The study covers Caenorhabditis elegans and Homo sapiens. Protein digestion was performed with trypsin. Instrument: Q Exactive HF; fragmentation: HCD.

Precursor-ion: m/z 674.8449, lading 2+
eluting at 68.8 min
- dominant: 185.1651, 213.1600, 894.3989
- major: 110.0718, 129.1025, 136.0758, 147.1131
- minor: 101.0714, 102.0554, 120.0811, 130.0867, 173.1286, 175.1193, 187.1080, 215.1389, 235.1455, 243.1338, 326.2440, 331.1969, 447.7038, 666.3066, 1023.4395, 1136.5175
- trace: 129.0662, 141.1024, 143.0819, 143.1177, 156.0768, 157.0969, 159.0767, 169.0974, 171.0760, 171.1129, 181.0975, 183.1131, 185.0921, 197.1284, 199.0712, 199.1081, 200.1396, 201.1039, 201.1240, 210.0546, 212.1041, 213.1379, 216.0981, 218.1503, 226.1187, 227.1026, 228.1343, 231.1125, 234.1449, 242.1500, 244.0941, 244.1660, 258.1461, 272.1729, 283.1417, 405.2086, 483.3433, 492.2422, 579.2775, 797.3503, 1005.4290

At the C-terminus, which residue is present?
Lysine (K)

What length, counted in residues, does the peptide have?
Peptide length = 13 residues.

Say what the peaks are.
147.11 [y1 +K], 405.21 [y4 +SGN], 492.24 [y5 +S], 579.28 [y6 +S], 666.31 [y7 +S], 797.35 [y8 +M], 894.40 [y9 +P], 447.70 [y9^2], 1023.44 [y10 +E], 1136.52 [y11 +I], 213.16 [b2 +IV], 326.24 [b3 +I], 129.10 [y1-H2O], 130.09 [y1-NH3], 1005.43 [y10-H2O], 185.17 [a2], 199.11 [EP-CO internal], 215.14 [IE-CO internal], 227.10 [EP internal], 243.13 [IE internal], 102.06 [E immonium]

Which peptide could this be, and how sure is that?
1) IVIEPMSSSSGNK - secure

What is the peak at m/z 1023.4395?
The ion observed at m/z 1023.4395 is y10. It represents the last 10 residues (EPMSSSSGNK), charge 1+.